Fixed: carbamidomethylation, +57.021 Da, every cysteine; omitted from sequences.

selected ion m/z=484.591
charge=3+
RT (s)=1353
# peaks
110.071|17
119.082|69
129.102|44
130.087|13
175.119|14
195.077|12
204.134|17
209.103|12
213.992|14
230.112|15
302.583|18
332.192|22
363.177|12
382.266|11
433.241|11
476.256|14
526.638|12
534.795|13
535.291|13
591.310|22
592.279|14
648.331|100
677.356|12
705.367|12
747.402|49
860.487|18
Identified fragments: 110.071: imm H, 129.102: y1-H2O, 130.087: y1-NH3, 204.134: y2, 209.103: int HA, 230.112: b2, 332.192: y4, 363.177: int GPHA, 433.241: y5, 534.795: y12^2+, 591.310: y7, 592.279: b6, 648.331: y8, 705.367: b7, 747.402: y9, 860.487: y10
Suggested sequence: TQGPHALVGGTTGAGK (secure)
Share of listed intensity explained: 67%
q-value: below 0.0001
Observed mass: 1450.751 Da
Order taken from the database: T1-Q2, G3-P4, H5-A6, G10-T11, G13-A14, G15-K16

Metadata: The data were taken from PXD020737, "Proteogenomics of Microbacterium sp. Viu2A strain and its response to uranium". In terms of species, the sample is from Microbacterium sp. The proteins underwent trypsin digestion. The experiment used Q Exactive HF as its mass spectrometer.